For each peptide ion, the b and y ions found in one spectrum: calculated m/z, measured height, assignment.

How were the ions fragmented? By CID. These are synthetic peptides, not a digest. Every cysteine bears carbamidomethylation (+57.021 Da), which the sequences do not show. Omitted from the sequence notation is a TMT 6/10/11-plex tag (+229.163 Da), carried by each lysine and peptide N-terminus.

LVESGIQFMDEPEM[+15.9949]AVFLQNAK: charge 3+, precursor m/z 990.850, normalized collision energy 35
[343.254,7] b(1),
[345.211,4] y(4)^2,
[376.276,59] y(1),
[401.753,3] y(5)^2,
[442.323,9] b(2),
[447.313,27] y(2),
[475.287,9] y(6)^2,
[524.821,3] y(7)^2,
[560.340,5] y(8)^2,
[561.356,45] y(3),
[571.365,9] b(3),
[633.858,4] y(9)^2,
[658.397,11] b(4),
[689.414,71] y(4),
[698.379,5] y(10)^2,
[715.419,9] b(5),
[746.905,89] y(11)^2,
[802.498,56] y(5),
[811.427,13] y(12)^2,
[828.503,27] b(6),
[868.940,24] y(13)^2,
[934.460,25] y(14)^2,
[949.567,95] y(6),
[956.561,39] b(7),
[1007.994,7] y(15)^2,
[1048.635,25] y(7),
[1072.024,9] y(16)^2,
[1103.630,24] b(8),
[1119.672,12] y(8),
[1128.566,7] y(17)^2,
[1157.076,7] y(18)^2,
[1200.593,5] y(19)^2,
[1234.670,32] b(9),
[1265.114,4] y(20)^2,
[1266.708,5] y(9),
[1314.648,7] y(21)^2,
[1349.697,17] b(10),
[1395.750,4] y(10),
[1478.740,100] b(11),
[1492.803,15] y(11),
[1621.846,3] y(12),
[1704.835,5] b(13),
[1736.873,3] y(13),
[1851.871,3] b(14),
[1922.908,1] b(15)

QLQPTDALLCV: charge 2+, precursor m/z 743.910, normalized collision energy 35
[278.117,42] y(2),
[391.201,19] y(3),
[471.313,4] b(2),
[504.285,4] y(4),
[575.322,4] y(5),
[599.371,46] b(3),
[690.349,6] y(6),
[696.424,1] b(4),
[797.472,6] b(5),
[888.450,31] y(8),
[912.499,6] b(6),
[983.536,16] b(7),
[1016.508,3] y(9),
[1096.620,46] b(8),
[1209.704,100] b(9)

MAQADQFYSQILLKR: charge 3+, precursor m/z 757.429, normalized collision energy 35
[361.211,22] b(1),
[379.776,8] y(4)^2,
[432.248,19] b(2),
[436.318,3] y(5)^2,
[500.347,10] y(6)^2,
[532.377,17] y(2),
[543.863,13] y(7)^2,
[560.306,29] b(3),
[625.395,17] y(8)^2,
[631.344,19] b(4),
[645.461,14] y(3),
[698.929,27] y(9)^2,
[746.370,86] b(5),
[762.959,44] y(10)^2,
[820.472,13] y(11)^2,
[855.991,43] y(12)^2,
[871.629,16] y(5),
[874.429,48] b(6),
[920.020,32] y(13)^2,
[955.539,98] y(14)^2,
[999.688,10] y(6),
[1021.497,100] b(7),
[1048.584,100] b(14)^2,
[1086.720,27] y(7),
[1184.561,10] b(8),
[1249.783,13] y(8),
[1271.593,6] b(9),
[1396.851,5] y(9),
[1399.651,5] b(10),
[1512.735,2] b(11),
[1524.910,3] y(10),
[1625.819,2] b(12),
[1639.937,2] y(11),
[1738.904,3] b(13)

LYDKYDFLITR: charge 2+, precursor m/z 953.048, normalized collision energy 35
[343.254,6] b(1),
[389.251,1] y(3),
[502.335,3] y(4),
[506.318,4] b(2),
[571.337,2] b(5)^2,
[621.345,40] b(3),
[628.850,17] b(6)^2,
[642.879,61] y(8)^2,
[649.403,100] y(5),
[700.393,3] y(9)^2,
[702.384,11] b(7)^2,
[758.926,22] b(8)^2,
[764.430,5] y(6),
[781.924,8] y(10)^2,
[815.468,17] b(9)^2,
[865.992,9] b(10)^2,
[927.493,4] y(7),
[978.602,4] b(4),
[1141.666,3] b(5),
[1256.693,82] b(6),
[1284.751,31] y(8),
[1399.778,4] y(9),
[1403.761,2] b(7),
[1516.845,4] b(8),
[1562.842,7] y(10),
[1629.929,3] b(9),
[1730.977,7] b(10)

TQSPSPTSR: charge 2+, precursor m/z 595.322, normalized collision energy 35
[175.119,13] y(1),
[262.151,3] y(2),
[331.218,25] b(1),
[363.199,2] y(3),
[430.217,2] y(8)^2,
[459.276,31] b(2),
[460.251,20] y(4),
[546.308,62] b(3),
[547.283,20] y(5),
[643.361,4] b(4),
[644.336,54] y(6),
[730.393,100] b(5),
[731.368,70] y(7),
[859.427,34] y(8),
[928.494,21] b(7),
[1015.526,37] b(8)

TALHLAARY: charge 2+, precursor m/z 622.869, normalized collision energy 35
[326.703,44] b(4)^2,
[331.218,18] b(1),
[338.182,4] y(2),
[365.703,3] y(6)^2,
[383.245,34] b(5)^2,
[402.255,32] b(2),
[409.219,5] y(3),
[418.763,47] b(6)^2,
[422.245,2] y(7)^2,
[454.282,26] b(7)^2,
[457.764,3] y(8)^2,
[480.257,17] y(4),
[515.339,55] b(3),
[532.332,100] b(8)^2,
[593.341,25] y(5),
[652.398,38] b(4),
[730.399,40] y(6),
[765.482,27] b(5),
[836.519,18] b(6),
[843.484,24] y(7),
[907.556,11] b(7),
[914.521,33] y(8)

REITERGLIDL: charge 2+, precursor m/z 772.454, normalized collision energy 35
[386.271,1] b(1),
[507.798,2] b(6)^2,
[592.851,1] b(8)^2,
[649.393,6] b(9)^2,
[686.420,4] y(6),
[706.907,100] b(10)^2,
[729.446,1] b(4),
[858.488,2] b(5),
[1029.594,1] y(9),
[1158.636,2] y(10)

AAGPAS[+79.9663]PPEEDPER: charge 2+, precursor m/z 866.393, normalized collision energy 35
[301.207,4] b(1),
[372.244,6] b(2),
[401.214,39] y(3),
[429.266,6] b(3),
[484.720,1] y(8)^2,
[516.241,2] y(4),
[568.219,2] y(9)^2,
[597.356,6] b(5),
[603.737,2] y(10)^2,
[645.284,6] y(5),
[652.264,2] y(11)^2,
[680.774,2] y(12)^2,
[716.293,2] y(13)^2,
[764.354,9] b(6),
[774.326,6] y(6),
[958.460,2] b(8),
[968.432,100] y(8),
[1087.502,2] b(9),
[1135.430,5] y(9),
[1206.467,4] y(10),
[1216.545,2] b(10),
[1303.520,4] y(11),
[1331.572,20] b(11),
[1428.625,1] b(12),
[1431.579,2] y(13),
[1557.667,5] b(13)

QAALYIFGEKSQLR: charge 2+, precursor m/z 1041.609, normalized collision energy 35
[358.229,39] b(1),
[416.262,3] y(3),
[429.266,39] b(2),
[500.303,68] b(3),
[503.294,9] y(4),
[523.811,3] y(7)^2,
[597.346,5] y(8)^2,
[613.387,72] b(4),
[653.888,3] y(9)^2,
[735.419,8] y(10)^2,
[776.450,100] b(5),
[790.466,6] b(10)^2,
[791.961,19] y(11)^2,
[827.480,10] y(12)^2,
[833.982,6] b(11)^2,
[860.552,67] y(5),
[862.998,24] y(13)^2,
[889.534,80] b(6),
[898.011,11] b(12)^2,
[954.553,32] b(13)^2,
[989.594,14] y(6),
[1046.616,28] y(7),
[1093.624,9] b(8),
[1193.684,86] y(8),
[1222.667,25] b(9),
[1306.768,61] y(9),
[1469.831,66] y(10),
[1579.925,10] b(10),
[1582.915,33] y(11),
[1653.953,24] y(12),
[1666.957,3] b(11),
[1724.990,33] y(13),
[1795.015,4] b(12),
[1908.099,14] b(13)

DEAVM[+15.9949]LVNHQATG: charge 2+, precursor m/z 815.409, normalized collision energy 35
[345.197,47] b(1),
[363.680,3] y(7)^2,
[376.183,3] y(4),
[474.240,12] b(2),
[513.242,12] y(5),
[543.274,6] y(10)^2,
[545.277,12] b(3),
[627.284,50] y(6),
[643.314,9] y(12)^2,
[644.345,26] b(4),
[691.850,100] b(10)^2,
[726.353,15] y(7),
[727.369,97] b(11)^2,
[777.893,79] b(12)^2,
[791.381,21] b(5),
[839.437,6] y(8),
[904.465,21] b(6),
[986.472,12] y(9),
[1003.533,50] b(7),
[1085.541,6] y(10),
[1117.576,26] b(8),
[1156.578,21] y(11),
[1254.635,12] b(9),
[1285.620,26] y(12)

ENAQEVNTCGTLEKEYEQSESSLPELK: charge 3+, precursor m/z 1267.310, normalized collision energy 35
[359.213,2] b(1),
[376.276,9] y(1),
[473.256,8] b(2),
[489.360,22] y(2),
[501.805,1] y(7)^2,
[544.293,10] b(3),
[618.402,3] y(3),
[672.351,18] b(4),
[673.872,6] y(10)^2,
[715.455,100] y(4),
[801.394,38] b(5),
[819.925,2] y(12)^2,
[828.539,14] y(5),
[884.446,1] y(13)^2,
[900.462,28] b(6),
[915.571,14] y(6),
[1002.603,30] y(7),
[1014.505,18] b(7),
[1017.022,14] b(14)^2,
[1063.075,31] y(14)^2,
[1081.544,37] b(15)^2,
[1115.553,11] b(8),
[1127.596,13] y(15)^2,
[1131.646,11] y(8),
[1163.075,24] b(16)^2,
[1184.138,5] y(16)^2,
[1218.678,33] y(9),
[1227.597,42] b(17)^2,
[1234.662,5] y(17)^2,
[1275.584,4] b(9),
[1291.626,20] b(18)^2,
[1332.605,4] b(10),
[1335.142,8] b(19)^2,
[1343.188,11] y(19)^2,
[1346.736,11] y(10),
[1393.712,14] y(20)^2,
[1399.663,24] b(20)^2,
[1433.653,11] b(11),
[1443.179,13] b(21)^2,
[1450.734,24] y(21)^2,
[1475.779,9] y(11),
[1486.695,18] b(22)^2,
[1500.268,18] y(22)^2,
[1543.237,42] b(23)^2,
[1546.737,8] b(12),
[1564.789,8] y(23)^2,
[1591.764,2] b(24)^2,
[1628.818,5] y(24)^2,
[1638.842,14] y(12),
[1656.285,9] b(25)^2,
[1664.337,7] y(25)^2,
[1675.780,12] b(13),
[1712.827,13] b(26)^2,
[1721.358,7] y(26)^2,
[1767.885,5] y(13)

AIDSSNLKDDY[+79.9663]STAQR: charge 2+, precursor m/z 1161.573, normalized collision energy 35
[374.215,3] y(3),
[414.291,8] b(2),
[475.262,4] y(4),
[529.318,91] b(3),
[562.294,4] y(5),
[616.350,6] b(4),
[644.387,2] b(8)^2,
[701.901,4] b(9)^2,
[703.382,4] b(5),
[759.414,8] b(10)^2,
[805.324,69] y(6),
[810.385,2] y(11)^2,
[817.425,13] b(6),
[897.417,36] y(13)^2,
[920.351,84] y(7),
[930.509,11] b(7),
[954.931,11] y(14)^2,
[974.969,1] b(13)^2,
[1010.487,3] b(14)^2,
[1011.473,9] y(15)^2,
[1035.378,35] y(8),
[1074.517,15] b(15)^2,
[1287.767,28] b(8),
[1392.636,9] y(9),
[1402.794,100] b(9),
[1505.720,8] y(10),
[1517.821,85] b(10),
[1619.763,6] y(11),
[1706.795,4] y(12),
[1760.851,2] b(11),
[1793.827,56] y(13),
[1847.883,1] b(12),
[1908.854,4] y(14)